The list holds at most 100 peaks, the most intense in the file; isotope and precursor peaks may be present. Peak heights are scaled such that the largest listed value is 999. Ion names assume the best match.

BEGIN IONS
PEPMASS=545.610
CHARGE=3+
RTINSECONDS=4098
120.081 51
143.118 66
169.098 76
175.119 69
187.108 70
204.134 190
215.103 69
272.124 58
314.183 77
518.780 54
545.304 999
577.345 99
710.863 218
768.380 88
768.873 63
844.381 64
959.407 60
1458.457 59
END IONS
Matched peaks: 175.119 -> y1+ +R; 577.345 -> y5+; 710.863 -> y13++; 768.380 -> y14++ +D; 215.103 -> b2+ +VD; 272.124 -> b3+ +G; 187.108 -> a2+; 120.081 -> F immonium
Sequence: VDGISRDEADAFALR
Assignment confidence: fairly high
Modified residues: none | Formula: C69H111N21O25 | Share of listed intensity explained: 30%

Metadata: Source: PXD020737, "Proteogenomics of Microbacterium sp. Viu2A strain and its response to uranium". In terms of species, the sample is from Microbacterium sp. Recorded for this sample: strain: Viu2A. The digestion used trypsin. Acquired on Q Exactive HF.